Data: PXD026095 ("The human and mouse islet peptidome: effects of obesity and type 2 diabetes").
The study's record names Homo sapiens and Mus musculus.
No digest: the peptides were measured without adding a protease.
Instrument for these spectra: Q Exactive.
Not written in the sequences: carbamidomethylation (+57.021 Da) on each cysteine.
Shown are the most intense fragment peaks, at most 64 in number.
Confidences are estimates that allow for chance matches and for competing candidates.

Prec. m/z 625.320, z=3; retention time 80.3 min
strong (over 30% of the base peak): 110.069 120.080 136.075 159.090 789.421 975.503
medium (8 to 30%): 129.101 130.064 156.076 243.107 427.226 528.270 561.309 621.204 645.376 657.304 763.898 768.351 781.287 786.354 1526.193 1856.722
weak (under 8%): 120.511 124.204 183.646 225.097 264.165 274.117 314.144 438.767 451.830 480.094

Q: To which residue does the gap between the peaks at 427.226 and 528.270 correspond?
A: The distance between the peaks is 101.044, which fits the residue mass of threonine (T), 101.048.

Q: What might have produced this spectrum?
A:
- RVSAFIDWIEETIASH | 99%

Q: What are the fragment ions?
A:
- Imm-H, 110.069
- b2-NH3^2+, 120.080
- y1, 156.076
- Imm-W, 159.090
- y2-H2O, 225.097
- y2, 243.107
- y3, 314.144
- y4, 427.226
- y5, 528.270
- b5, 561.309
- y7-H2O, 768.351
- y7, 786.354
- b7, 789.421
- b8, 975.503